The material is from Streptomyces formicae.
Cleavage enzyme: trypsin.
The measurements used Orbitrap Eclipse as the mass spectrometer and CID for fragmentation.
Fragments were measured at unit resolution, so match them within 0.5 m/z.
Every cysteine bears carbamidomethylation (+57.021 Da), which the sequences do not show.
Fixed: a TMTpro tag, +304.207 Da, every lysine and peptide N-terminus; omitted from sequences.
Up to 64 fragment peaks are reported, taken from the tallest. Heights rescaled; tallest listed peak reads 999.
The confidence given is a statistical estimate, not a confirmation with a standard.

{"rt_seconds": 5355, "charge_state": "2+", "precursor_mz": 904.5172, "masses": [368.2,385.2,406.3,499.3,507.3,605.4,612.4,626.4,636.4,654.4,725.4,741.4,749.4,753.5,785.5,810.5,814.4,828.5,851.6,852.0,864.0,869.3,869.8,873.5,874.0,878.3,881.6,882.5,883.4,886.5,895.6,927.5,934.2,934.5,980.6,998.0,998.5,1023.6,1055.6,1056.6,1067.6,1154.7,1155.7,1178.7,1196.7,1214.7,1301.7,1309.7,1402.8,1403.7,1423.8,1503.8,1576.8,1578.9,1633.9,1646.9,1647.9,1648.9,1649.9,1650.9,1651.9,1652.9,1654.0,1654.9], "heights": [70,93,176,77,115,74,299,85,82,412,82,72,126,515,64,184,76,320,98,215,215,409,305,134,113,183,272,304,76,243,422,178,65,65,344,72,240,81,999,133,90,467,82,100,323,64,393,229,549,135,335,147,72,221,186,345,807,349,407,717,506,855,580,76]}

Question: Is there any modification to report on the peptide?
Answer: No modifications to list.

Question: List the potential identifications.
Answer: TTFVGAVSEINPLR (99%)

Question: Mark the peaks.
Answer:
368.2	y3-NH3+
385.2	y3+
406.3	b1+
499.3	y4+
507.3	b2+
612.4	y5+
626.4	a3+
636.4	b3-H2O+
654.4	b3+
725.4	a4+
741.4	y6+
753.5	b4+
810.5	b5+
828.5	y7+
881.6	b6+
895.6	p-H2O++
927.5	y8+
980.6	b7+
998.5	y9+
1055.6	y10+
1056.6	y10+ M+1
1067.6	b8+
1154.7	y11+
1155.7	y11+ M+1
1178.7	b9-H2O+
1196.7	b9+
1301.7	y12+
1309.7	b10+
1402.8	y13+
1403.7	y13+ M+1
1423.8	b11+
1503.8	b12-NH3+
1633.9	b13+